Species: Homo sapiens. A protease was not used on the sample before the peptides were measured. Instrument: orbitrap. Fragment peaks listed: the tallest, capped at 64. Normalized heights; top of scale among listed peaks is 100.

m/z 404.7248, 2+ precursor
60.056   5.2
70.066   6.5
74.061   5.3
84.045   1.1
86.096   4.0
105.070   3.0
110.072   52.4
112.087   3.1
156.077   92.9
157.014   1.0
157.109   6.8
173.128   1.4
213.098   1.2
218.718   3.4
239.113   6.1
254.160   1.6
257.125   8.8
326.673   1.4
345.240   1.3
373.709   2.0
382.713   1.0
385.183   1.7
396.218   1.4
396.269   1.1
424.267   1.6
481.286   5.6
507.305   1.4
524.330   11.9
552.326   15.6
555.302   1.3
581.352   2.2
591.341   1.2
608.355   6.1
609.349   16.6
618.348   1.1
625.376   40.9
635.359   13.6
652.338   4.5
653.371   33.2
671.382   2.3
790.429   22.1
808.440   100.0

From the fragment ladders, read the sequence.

The precursor m/z of 404.7248 at charge 2+ translates to a neutral mass of 807.435 Da.

Take water plus a proton (19.018) as the start and read the y series from the C-terminus:
y1 156.077: +137.059 = H
y2 257.125: +101.048 = T
y? 385.183: +128.058 = a gap that could be Q, or A + G
y? 652.338: +267.155 = a gap, left open
Difference between MH+ and the last y ion: 156.10 = R

Reading the b ions from the N-terminus, with a proton (1.007) as the start:
b2 254.160: +253.153 = a gap that could be P + R
b4 424.267: +170.107 = a gap that could be A + V, or G + L/I
b5 481.286: +57.019 = G
b6 552.326: +71.040 = A
b7 653.371: +101.045 = T
MH+ less water exceeds the last b ion by 137.06, corresponding to H

b 254.160 plus y 652.338 differs from the neutral mass plus two protons by 97.05 = P

Sequence with mass gaps: RP[170.107]GATH.

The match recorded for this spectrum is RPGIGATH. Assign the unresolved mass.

- GI: calculated 170.106, observed 170.107
Total: 807.435 Da calculated, 807.435 Da from the precursor.

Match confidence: 99%
Fragment ions:
- imm(P), 70.066
- imm(T), 74.061
- imm(L/I), 86.096
- imm(H), 110.072
- imm(R-17), 112.087
- y(1), 156.077
- y(2)-18, 239.113
- b(2), 254.160
- y(2), 257.125
- y(7)^2, 326.673
- y(4), 385.183
- prec-17^2, 396.218
- a(4), 396.269
- b(4), 424.267
- b(5), 481.286
- a(6), 524.330
- b(6), 552.326
- a(7), 625.376
- b(7)-18, 635.359
- y(7), 652.338
- b(7), 653.371
- prec, 808.440